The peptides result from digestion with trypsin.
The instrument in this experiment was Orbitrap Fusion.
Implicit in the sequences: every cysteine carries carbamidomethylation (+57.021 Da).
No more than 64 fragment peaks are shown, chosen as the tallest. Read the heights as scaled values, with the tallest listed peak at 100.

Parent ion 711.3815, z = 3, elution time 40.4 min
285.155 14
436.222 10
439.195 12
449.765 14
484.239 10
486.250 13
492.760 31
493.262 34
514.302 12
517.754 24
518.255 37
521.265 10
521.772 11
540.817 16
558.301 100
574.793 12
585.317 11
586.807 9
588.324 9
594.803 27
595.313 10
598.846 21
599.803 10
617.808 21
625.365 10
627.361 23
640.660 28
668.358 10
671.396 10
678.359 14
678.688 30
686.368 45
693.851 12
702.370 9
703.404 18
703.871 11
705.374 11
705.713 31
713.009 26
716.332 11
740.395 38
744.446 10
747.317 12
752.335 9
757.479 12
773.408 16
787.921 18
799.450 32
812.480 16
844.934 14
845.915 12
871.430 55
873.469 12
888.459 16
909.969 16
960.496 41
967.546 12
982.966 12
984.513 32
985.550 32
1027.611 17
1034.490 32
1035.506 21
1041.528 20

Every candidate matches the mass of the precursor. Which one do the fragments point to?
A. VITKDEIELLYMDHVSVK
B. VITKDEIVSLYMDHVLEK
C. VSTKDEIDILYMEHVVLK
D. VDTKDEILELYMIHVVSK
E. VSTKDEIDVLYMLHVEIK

The peptide is VITKDEIVSLYMDHVLEK (B).

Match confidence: high, 99%
Peaks accounted for: 625.365 -> y5+ | 740.395 -> y6+ | 871.430 -> y7+ | 436.222 -> y7++ | 1034.490 -> y8+ | 517.754 -> y8++ | 617.808 -> y10++ | 845.915 -> y14++ | 909.969 -> y15++ | 960.496 -> y16++ | 640.660 -> y16+++ | 678.359 -> y17+++ | 686.368 -> b6+ | 799.450 -> b7+ | 449.765 -> b8++ | 985.550 -> b9+ | 668.358 -> b6-H2O+ | 967.546 -> b9-H2O+ | 540.817 -> b10-H2O++ | 984.513 -> b17-H2O++ | 705.374 -> precursor-H2O+++ | 705.713 -> precursor-NH3+++ | 678.688 -> y17+++ isotope